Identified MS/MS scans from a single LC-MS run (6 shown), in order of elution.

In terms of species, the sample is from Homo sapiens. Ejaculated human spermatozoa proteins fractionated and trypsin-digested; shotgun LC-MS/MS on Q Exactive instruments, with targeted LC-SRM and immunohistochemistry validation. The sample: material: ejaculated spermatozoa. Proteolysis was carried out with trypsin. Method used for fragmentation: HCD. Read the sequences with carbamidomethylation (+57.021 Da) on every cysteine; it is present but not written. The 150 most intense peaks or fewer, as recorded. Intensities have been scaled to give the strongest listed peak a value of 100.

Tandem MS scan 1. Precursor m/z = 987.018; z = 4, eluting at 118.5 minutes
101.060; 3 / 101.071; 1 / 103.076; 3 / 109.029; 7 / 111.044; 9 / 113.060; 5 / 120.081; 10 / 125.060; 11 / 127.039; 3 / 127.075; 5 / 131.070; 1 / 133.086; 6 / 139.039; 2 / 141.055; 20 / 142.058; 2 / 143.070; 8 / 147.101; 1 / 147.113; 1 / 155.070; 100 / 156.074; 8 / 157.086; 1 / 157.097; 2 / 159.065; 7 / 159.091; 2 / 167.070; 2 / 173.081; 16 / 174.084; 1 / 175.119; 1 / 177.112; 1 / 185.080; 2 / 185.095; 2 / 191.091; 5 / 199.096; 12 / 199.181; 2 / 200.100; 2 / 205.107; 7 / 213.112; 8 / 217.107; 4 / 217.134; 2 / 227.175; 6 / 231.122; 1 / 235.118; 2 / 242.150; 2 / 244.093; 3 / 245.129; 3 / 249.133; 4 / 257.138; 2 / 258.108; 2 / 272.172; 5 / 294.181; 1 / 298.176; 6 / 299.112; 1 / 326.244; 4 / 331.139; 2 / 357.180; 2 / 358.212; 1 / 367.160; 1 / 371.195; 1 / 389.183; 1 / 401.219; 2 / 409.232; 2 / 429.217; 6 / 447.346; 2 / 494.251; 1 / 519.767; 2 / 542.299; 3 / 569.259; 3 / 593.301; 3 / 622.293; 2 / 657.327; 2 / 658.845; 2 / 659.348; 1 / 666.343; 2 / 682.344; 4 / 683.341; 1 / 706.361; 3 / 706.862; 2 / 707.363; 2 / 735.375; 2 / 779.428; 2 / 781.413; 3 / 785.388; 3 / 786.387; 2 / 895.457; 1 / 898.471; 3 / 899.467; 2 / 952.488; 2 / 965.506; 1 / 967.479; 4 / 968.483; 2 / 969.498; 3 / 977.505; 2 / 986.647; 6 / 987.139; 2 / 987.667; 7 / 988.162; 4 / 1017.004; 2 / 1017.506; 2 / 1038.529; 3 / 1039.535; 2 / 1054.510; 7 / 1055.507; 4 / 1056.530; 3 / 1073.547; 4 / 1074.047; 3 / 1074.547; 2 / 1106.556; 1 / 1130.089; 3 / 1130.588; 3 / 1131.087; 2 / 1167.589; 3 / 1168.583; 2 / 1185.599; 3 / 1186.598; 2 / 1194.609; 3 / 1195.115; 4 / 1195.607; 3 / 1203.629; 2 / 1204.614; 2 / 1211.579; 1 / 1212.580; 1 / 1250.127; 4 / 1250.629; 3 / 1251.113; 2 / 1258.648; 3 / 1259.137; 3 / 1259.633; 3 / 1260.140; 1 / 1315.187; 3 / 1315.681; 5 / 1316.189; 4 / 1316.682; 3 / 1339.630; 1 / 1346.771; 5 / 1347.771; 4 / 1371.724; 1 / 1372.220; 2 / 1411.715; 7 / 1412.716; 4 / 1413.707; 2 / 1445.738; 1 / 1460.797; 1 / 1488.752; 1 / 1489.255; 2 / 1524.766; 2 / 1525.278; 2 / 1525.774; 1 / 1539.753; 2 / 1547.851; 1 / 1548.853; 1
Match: SPIMIDQIASFIIQEIIENHLQPFLSGEVLCHPR, 99%
Mods: only the fixed ones
Explained peaks: y1+ = 175.119; y2+ = 272.172; y3+ = 409.232; y4+ = 569.259; y5+ = 682.344; y6+ = 781.413; y8+ = 967.479; y9+ = 1054.510; y10+ = 1167.589; y12+ = 1411.715; y12++ = 706.361; y15++ = 895.457; y16++ = 952.488; y17++ = 1017.004; y18++ = 1073.547; y19++ = 1130.089; y20++ = 1194.609; y21++ = 1258.648; y22++ = 1315.187; y23++ = 1371.724; b2+ = 185.095; b3+ = 298.176; b4+ = 429.217; b5+ = 542.299; b6+ = 657.327; b7+ = 785.388; b8+ = 898.471; b9+ = 969.498; b10+ = 1056.530; y21-NH3++ = 1250.127; b10-H2O+ = 1038.529; b11-H2O+ = 1185.599; a2+ = 157.097; a4+ = 401.219; precursor+++ = 1315.681; PFL internal = 358.212; IQE internal = 371.195; imm Q = 101.071; imm F = 120.081; y5+ M+1 = 683.341; y12++ M+1 = 706.862; y12++ M+2 = 707.363; b7+ M+1 = 786.387; b8+ M+1 = 899.467; y8+ M+1 = 968.483; y17++ M+1 = 1017.506; b10-H2O+ M+1 = 1039.535; y9+ M+1 = 1055.507; y18++ M+1 = 1074.047; y18++ M+2 = 1074.547; y19++ M+1 = 1130.588; y19++ M+2 = 1131.087; y10+ M+1 = 1168.583; b11-H2O+ M+1 = 1186.598; y20++ M+1 = 1195.115; y20++ M+2 = 1195.607; y21-NH3++ M+1 = 1250.629; y23++ M+1 = 1372.220; y12+ M+1 = 1412.716; y12+ M+2 = 1413.707

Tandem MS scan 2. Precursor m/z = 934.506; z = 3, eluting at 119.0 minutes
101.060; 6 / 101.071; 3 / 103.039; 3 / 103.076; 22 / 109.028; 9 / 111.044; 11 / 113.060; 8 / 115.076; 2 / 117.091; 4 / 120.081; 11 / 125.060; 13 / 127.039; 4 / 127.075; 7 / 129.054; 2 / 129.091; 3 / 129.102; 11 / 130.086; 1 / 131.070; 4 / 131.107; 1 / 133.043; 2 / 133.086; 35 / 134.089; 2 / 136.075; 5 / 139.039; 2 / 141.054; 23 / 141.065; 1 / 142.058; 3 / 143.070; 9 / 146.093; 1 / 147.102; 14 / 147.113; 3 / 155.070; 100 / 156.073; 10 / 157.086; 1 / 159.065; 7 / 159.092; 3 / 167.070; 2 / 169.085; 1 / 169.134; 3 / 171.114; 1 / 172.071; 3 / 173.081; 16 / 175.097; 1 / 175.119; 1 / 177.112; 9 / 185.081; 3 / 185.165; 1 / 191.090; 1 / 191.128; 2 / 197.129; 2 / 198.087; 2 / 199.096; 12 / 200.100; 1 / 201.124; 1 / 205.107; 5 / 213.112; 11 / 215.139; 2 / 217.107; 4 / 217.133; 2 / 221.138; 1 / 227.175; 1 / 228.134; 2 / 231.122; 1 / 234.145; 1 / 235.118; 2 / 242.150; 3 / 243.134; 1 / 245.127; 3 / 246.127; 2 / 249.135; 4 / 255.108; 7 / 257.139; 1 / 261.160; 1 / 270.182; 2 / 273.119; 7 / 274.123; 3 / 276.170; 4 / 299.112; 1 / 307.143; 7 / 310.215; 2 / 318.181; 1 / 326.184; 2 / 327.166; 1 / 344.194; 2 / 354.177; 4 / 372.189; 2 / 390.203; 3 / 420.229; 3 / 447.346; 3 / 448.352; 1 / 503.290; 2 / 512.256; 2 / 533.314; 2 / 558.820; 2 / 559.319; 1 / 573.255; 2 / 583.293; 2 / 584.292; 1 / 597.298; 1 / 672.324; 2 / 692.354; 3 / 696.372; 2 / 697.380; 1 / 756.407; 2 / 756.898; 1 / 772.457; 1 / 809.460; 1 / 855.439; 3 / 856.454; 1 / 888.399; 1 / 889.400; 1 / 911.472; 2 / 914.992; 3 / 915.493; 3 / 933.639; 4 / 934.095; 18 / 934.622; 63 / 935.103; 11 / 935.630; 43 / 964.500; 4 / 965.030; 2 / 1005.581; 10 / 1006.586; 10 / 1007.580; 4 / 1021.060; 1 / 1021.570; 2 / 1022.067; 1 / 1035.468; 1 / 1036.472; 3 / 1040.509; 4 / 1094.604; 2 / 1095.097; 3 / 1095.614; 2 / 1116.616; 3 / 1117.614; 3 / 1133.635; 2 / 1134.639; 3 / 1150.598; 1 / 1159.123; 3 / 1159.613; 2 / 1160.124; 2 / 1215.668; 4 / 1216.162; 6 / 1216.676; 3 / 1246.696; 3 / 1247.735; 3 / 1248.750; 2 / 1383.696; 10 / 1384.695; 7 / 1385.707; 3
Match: GNTVLEFLVGLFKPFVESYQIICK, 99%
Mods: only the fixed ones
Explained peaks: y1+ = 147.113; y2+ = 307.143; y3+ = 420.229; y4+ = 533.314; y7+ = 911.472; y8+ = 1040.509; y11+ = 1383.696; y11++ = 692.354; y12++ = 756.407; y15++ = 914.992; y17++ = 1021.060; y18++ = 1094.604; y19++ = 1159.123; y20++ = 1215.668; y23+++ = 915.493; b2+ = 172.071; b3+ = 273.119; b4+ = 372.189; y1-H2O+ = 129.102; y1-NH3+ = 130.086; y19-NH3++ = 1150.598; b3-H2O+ = 255.108; b4-H2O+ = 354.177; b6-NH3+ = 597.298; b8-H2O+ = 856.454; a3+ = 245.127; a4+ = 344.194; imm Q = 101.071; imm F = 120.081; imm C(cam) = 133.043; imm Y = 136.075; b3+ M+1 = 274.123; y17++ M+1 = 1021.570; y17++ M+2 = 1022.067; y18++ M+1 = 1095.097; y20++ M+1 = 1216.162; y11+ M+1 = 1384.695; y11+ M+2 = 1385.707

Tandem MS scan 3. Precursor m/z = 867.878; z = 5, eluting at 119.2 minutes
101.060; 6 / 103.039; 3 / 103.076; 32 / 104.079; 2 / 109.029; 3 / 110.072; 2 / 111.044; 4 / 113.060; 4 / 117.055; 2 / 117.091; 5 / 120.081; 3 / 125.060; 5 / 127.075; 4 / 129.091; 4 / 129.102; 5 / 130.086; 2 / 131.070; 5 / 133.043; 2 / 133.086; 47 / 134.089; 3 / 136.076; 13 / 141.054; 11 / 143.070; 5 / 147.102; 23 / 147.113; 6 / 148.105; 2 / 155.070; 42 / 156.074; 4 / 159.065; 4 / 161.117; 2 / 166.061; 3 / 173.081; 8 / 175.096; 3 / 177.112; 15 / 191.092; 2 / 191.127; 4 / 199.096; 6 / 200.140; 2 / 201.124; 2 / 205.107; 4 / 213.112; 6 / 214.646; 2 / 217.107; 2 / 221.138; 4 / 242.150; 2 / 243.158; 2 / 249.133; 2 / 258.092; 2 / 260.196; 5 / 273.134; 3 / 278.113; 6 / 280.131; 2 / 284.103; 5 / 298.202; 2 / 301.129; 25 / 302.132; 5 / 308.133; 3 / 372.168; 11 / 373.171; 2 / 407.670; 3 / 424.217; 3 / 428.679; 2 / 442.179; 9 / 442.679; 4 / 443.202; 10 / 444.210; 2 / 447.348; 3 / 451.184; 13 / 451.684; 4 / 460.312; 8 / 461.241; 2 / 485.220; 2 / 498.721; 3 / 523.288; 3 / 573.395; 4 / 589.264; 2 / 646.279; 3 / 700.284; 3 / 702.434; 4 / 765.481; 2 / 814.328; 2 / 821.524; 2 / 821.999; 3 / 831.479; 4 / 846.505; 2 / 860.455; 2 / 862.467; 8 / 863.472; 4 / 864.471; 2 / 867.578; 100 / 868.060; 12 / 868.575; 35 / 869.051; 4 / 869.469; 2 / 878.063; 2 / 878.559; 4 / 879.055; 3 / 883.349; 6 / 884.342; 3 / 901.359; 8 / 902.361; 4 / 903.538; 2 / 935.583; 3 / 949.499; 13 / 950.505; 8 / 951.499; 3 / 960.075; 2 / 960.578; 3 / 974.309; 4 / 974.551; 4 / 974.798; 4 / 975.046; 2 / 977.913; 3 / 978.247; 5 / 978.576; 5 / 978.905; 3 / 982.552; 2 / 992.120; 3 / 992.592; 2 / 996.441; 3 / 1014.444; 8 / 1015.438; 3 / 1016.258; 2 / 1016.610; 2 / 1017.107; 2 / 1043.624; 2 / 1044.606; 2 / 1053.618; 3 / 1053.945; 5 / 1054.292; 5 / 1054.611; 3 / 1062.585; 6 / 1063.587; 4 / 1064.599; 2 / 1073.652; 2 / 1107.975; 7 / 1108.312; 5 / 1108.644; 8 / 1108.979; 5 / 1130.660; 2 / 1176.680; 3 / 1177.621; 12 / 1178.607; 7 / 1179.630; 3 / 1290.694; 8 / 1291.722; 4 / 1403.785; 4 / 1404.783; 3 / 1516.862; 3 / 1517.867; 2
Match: YHAAPCNSIYNISFEKKLLQILSKLLLDLSCEISLLK, 99%
Mods: only the fixed ones
Explained peaks: y1+ = 147.113; y2+ = 260.196; y4+ = 460.312; y5+ = 573.395; y6+ = 702.434; y7+ = 862.467; y8+ = 949.499; y9+ = 1062.585; y10+ = 1177.621; y11+ = 1290.694; y12+ = 1403.785; y13+ = 1516.862; y25+++ = 977.913; y27+++ = 1053.618; y28+++ = 1107.975; b2+ = 301.129; b3+ = 372.168; b4+ = 443.202; b6+ = 700.284; b7+ = 814.328; b7++ = 407.670; b8+ = 901.359; b8++ = 451.184; b9+ = 1014.444; b10++ = 589.264; b11++ = 646.279; y1-H2O+ = 129.102; y1-NH3+ = 130.086; y9-NH3++ = 523.288; b8-H2O+ = 883.349; b8-H2O++ = 442.179; b9-H2O+ = 996.441; b9-H2O++ = 498.721; a2+ = 273.134; imm H = 110.072; imm F = 120.081; imm C(cam) = 133.043; imm Y = 136.076; b2+ M+1 = 302.132; b3+ M+1 = 373.171; b8-H2O++ M+1 = 442.679; b4+ M+1 = 444.210; b8++ M+1 = 451.684; y7+ M+1 = 863.472; y7+ M+2 = 864.471; b8+ M+1 = 902.361; y8+ M+1 = 950.505; y25+++ M+1 = 978.247; y25+++ M+2 = 978.576; y25+++ M+3 = 978.905; b9+ M+1 = 1015.438; y27+++ M+1 = 1053.945; y9+ M+1 = 1063.587; y9+ M+2 = 1064.599; y28+++ M+1 = 1108.312; y28+++ M+2 = 1108.644; y28+++ M+3 = 1108.979; y12+ M+1 = 1404.783; y13+ M+1 = 1517.867

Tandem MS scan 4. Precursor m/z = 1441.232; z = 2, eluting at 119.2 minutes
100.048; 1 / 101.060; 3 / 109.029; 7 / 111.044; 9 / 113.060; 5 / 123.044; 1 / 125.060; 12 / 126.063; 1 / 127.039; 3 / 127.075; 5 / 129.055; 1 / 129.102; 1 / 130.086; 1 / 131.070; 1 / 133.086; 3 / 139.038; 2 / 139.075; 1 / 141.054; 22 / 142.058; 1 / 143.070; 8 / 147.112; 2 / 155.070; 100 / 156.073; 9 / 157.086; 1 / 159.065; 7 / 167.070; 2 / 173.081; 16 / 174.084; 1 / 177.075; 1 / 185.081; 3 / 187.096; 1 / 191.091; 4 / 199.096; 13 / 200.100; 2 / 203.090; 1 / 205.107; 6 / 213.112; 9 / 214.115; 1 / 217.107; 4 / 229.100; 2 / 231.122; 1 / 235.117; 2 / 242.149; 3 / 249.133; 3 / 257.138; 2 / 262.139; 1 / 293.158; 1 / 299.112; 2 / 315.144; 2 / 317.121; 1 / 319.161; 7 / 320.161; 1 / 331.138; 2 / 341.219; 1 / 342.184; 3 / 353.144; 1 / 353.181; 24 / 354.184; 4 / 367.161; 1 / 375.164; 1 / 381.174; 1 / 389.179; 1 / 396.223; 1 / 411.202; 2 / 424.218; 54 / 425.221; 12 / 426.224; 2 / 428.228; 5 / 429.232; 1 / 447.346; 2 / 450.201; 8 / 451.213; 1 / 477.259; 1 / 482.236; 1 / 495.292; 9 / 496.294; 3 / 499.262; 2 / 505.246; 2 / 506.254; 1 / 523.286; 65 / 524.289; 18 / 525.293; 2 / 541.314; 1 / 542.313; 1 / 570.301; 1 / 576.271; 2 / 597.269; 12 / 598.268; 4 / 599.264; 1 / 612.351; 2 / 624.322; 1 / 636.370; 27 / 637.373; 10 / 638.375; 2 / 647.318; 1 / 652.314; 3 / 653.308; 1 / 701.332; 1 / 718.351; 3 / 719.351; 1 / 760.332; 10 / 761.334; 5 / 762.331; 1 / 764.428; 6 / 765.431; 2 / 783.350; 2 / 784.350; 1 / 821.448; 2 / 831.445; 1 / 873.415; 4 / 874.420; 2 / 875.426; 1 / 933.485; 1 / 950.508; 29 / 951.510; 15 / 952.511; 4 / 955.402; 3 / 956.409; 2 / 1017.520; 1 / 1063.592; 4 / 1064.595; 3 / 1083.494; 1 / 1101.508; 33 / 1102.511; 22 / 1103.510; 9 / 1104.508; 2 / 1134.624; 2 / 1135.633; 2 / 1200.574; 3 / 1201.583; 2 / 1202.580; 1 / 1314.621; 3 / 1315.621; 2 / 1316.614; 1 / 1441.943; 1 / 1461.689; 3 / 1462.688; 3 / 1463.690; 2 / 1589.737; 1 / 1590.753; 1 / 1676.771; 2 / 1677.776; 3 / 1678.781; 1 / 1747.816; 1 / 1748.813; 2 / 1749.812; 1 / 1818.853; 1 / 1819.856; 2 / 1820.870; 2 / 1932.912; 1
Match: [-17.0265]-QLQAVLQWIAASQFNVPMLYFMGDK, 99%
Mods: cyclisation to pyroglutamate on the N-terminus
Explained peaks: y1+ = 147.112; y2+ = 262.139; y3+ = 319.161; y4+ = 450.201; y5+ = 597.269; y6+ = 760.332; y7+ = 873.415; y9+ = 1101.508; y10+ = 1200.574; y11+ = 1314.621; y12+ = 1461.689; y13+ = 1589.737; y14+ = 1676.771; y15+ = 1747.816; y16+ = 1818.853; b3+ = 353.181; b4+ = 424.218; b5+ = 523.286; b6+ = 636.370; b7+ = 764.428; b8+ = 950.508; b9+ = 1063.592; b10+ = 1134.624; y1-H2O+ = 129.102; y1-NH3+ = 130.086; y9-H2O+ = 1083.494; b8-NH3+ = 933.485; a4+ = 396.223; a5+ = 495.292; PM internal = 229.100; LQ internal = 242.149; QW internal = 315.144; VLQ internal = 341.219; PML internal = 342.184; LQW internal = 428.228; QWIA internal = 499.262; PMLY internal = 505.246; LQWI internal = 541.314; PMLYF internal = 652.314; PMLYFM internal = 783.350; y3+ M+1 = 320.161; b3+ M+1 = 354.184; b4+ M+1 = 425.221; b4+ M+2 = 426.224; LQW internal M+1 = 429.232; a5+ M+1 = 496.294; PMLY internal M+1 = 506.254; b5+ M+1 = 524.289; b5+ M+2 = 525.293; LQWI internal M+1 = 542.313; y5+ M+1 = 598.268; b6+ M+1 = 637.373; b6+ M+2 = 638.375; y6+ M+1 = 761.334; y6+ M+2 = 762.331; b7+ M+1 = 765.431; PMLYFM internal M+1 = 784.350; y7+ M+1 = 874.420; y7+ M+2 = 875.426; b8+ M+1 = 951.510; b8+ M+2 = 952.511; b9+ M+1 = 1064.595; y9+ M+1 = 1102.511; y9+ M+2 = 1103.510; y9+ M+3 = 1104.508; b10+ M+1 = 1135.633; y10+ M+1 = 1201.583; y10+ M+2 = 1202.580; y11+ M+1 = 1315.621; y11+ M+2 = 1316.614; y12+ M+1 = 1462.688; y12+ M+2 = 1463.690; y13+ M+1 = 1590.753; y14+ M+1 = 1677.776; y14+ M+2 = 1678.781; y15+ M+1 = 1748.813; y15+ M+2 = 1749.812; y16+ M+1 = 1819.856; y16+ M+2 = 1820.870

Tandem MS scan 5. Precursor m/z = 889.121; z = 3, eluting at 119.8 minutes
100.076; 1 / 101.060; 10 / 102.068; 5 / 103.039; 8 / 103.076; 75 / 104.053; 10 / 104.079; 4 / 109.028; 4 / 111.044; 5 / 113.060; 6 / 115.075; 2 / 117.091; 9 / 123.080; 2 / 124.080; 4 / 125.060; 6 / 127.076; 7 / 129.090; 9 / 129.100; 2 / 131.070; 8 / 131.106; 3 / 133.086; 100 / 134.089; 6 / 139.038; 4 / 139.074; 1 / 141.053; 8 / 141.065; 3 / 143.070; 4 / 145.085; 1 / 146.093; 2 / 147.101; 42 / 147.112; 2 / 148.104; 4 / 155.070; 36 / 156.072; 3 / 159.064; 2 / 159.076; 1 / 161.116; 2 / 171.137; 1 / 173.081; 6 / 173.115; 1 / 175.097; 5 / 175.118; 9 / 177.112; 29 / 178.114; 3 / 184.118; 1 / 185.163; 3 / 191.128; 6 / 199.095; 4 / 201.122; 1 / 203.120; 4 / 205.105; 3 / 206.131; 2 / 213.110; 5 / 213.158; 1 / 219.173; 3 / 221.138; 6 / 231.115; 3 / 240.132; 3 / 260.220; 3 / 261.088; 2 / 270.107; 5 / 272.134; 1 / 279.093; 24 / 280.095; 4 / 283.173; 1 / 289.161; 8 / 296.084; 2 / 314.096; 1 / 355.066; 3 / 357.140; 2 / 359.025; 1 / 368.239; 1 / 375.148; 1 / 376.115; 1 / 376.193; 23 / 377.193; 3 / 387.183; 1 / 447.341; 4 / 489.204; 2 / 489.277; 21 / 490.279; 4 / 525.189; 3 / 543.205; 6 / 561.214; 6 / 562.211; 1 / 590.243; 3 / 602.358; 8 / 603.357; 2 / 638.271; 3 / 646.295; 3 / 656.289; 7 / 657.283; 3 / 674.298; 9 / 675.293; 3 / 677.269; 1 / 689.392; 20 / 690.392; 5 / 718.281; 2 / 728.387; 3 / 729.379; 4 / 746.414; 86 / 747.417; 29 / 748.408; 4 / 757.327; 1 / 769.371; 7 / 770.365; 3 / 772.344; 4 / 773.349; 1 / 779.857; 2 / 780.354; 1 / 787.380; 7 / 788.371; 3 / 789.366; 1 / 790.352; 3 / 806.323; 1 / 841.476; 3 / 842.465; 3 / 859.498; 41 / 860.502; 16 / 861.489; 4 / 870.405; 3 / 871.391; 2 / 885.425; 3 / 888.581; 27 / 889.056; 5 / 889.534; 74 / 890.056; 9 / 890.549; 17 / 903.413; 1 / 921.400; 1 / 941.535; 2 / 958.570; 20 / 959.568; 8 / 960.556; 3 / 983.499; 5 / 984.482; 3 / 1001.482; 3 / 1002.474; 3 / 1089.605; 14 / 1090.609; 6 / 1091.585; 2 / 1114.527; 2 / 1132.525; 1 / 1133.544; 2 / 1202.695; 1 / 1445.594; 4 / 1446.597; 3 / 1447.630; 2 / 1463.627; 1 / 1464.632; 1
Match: GTESGEIITLMEDSLMVLGSLLSNR, 99%
Mods: none
Explained peaks: y1+ = 175.118; y2+ = 289.161; y2++ = 145.085; y3+ = 376.193; y4+ = 489.277; y5+ = 602.358; y6+ = 689.392; y7+ = 746.414; y8+ = 859.498; y9+ = 958.570; y10+ = 1089.605; y11+ = 1202.695; b2+ = 159.076; b4+ = 375.148; b6+ = 561.214; b7+ = 674.298; b8+ = 787.380; y2-NH3+ = 272.134; y8-NH3+ = 842.465; y9-NH3+ = 941.535; b2-H2O+ = 141.065; b3-H2O+ = 270.107; b4-H2O+ = 357.140; b6-H2O+ = 543.205; b7-H2O+ = 656.289; b8-H2O+ = 769.371; b10-H2O+ = 983.499; MED internal = 376.115; SGEI internal = 387.183; LMED internal = 489.204; imm M = 104.053; y3+ M+1 = 377.193; y4+ M+1 = 490.279; y5+ M+1 = 603.357; y6+ M+1 = 690.392; y7+ M+1 = 747.417; y8+ M+1 = 860.502; y9+ M+1 = 959.568; y10+ M+1 = 1090.609

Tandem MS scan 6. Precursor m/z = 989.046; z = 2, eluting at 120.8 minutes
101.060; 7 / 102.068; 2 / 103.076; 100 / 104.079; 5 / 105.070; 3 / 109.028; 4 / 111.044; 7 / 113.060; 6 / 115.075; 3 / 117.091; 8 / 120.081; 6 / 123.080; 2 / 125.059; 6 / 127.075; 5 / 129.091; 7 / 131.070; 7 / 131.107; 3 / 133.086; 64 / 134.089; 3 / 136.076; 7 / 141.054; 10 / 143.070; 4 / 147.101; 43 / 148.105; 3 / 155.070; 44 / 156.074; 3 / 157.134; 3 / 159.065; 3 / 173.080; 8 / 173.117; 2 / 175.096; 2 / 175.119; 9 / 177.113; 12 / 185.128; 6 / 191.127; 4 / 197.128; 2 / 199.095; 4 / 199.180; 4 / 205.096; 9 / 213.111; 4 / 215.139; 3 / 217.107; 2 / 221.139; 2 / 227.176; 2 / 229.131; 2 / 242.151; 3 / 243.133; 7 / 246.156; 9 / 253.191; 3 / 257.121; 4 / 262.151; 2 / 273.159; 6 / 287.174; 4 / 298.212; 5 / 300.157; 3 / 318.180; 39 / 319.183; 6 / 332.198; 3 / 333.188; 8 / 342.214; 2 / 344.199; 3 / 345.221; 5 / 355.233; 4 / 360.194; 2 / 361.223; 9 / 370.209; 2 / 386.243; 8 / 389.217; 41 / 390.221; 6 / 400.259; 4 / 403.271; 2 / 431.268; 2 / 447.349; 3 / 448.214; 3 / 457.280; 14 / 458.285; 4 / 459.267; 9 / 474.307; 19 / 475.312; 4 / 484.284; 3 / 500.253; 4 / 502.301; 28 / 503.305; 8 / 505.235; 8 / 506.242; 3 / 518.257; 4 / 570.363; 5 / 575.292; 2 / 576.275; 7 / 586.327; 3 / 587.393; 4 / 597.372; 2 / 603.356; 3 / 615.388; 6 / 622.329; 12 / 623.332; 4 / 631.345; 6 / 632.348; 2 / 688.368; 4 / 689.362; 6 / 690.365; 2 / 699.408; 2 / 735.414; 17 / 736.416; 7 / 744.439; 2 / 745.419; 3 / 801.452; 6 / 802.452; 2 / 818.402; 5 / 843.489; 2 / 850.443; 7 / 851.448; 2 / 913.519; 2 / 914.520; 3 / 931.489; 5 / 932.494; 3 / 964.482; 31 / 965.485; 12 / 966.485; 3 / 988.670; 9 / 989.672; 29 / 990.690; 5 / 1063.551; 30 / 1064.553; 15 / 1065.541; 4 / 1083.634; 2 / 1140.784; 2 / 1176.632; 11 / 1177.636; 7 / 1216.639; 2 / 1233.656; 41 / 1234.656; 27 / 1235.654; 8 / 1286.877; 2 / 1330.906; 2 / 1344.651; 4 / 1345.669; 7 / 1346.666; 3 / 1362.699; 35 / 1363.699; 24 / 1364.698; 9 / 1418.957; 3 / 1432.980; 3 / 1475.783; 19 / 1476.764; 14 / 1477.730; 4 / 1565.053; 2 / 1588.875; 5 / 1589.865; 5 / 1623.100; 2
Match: GFLALIEGLVNDIYNVAR, 99%
Mods: none
Explained peaks: y1+ = 175.119; y2+ = 246.156; y3+ = 345.221; y4+ = 459.267; y5+ = 622.329; y6+ = 735.414; y7+ = 850.443; y8+ = 964.482; y9+ = 1063.551; y10+ = 1176.632; y11+ = 1233.656; y12+ = 1362.699; y13+ = 1475.783; y14+ = 1588.875; b2+ = 205.096; b3+ = 318.180; b4+ = 389.217; b5+ = 502.301; b6+ = 615.388; b8+ = 801.452; y2-NH3+ = 229.131; y11-NH3+ = 1216.639; y12-NH3+ = 1345.669; b6-H2O+ = 597.372; a4+ = 361.223; a5+ = 474.307; a6+ = 587.393; LAL internal = 298.212; IEG internal = 300.157; FLA internal = 332.198; imm F = 120.081; imm Y = 136.076; b3+ M+1 = 319.183; b4+ M+1 = 390.221; a5+ M+1 = 475.312; b5+ M+1 = 503.305; y5+ M+1 = 623.332; y6+ M+1 = 736.416; b8+ M+1 = 802.452; y7+ M+1 = 851.448; y8+ M+1 = 965.485; y8+ M+2 = 966.485; y9+ M+1 = 1064.553; y10+ M+1 = 1177.636; y11+ M+1 = 1234.656; y11+ M+2 = 1235.654; y12-NH3+ M+1 = 1346.666; y12+ M+1 = 1363.699; y12+ M+2 = 1364.698